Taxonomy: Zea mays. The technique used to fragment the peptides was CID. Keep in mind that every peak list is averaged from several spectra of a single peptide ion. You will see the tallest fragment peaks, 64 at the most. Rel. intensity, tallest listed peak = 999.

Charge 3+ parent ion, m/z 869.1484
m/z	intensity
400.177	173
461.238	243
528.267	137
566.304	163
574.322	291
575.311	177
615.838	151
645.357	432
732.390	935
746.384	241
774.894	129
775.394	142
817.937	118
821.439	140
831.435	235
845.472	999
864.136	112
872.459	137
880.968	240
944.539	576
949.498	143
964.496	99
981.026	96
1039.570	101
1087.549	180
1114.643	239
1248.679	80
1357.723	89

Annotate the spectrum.
400.18  b4
461.24  y5
528.27  b5
566.30  b11-H2O^2
574.32  y6
575.31  b11^2
615.84  b12-H2O^2
645.36  y7
732.39  y8
746.38  b14^2
774.89  b15^2
775.39  b15^2 M+1
821.44  b8
831.44  b16^2
845.47  y9
872.46  b17-NH3^2
880.97  b17^2
944.54  y10
949.50  b9
981.03  b19^2
1039.57  y21^2
1114.64  y12
1248.68  b12
1357.72  y14

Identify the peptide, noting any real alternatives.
{"GENVKPPVQLSVNEGLVISALSAAGR": "99%"}

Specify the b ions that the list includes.
b4, b5, b8, b9, b11, b12, b14, b15, b16, b17 and b19.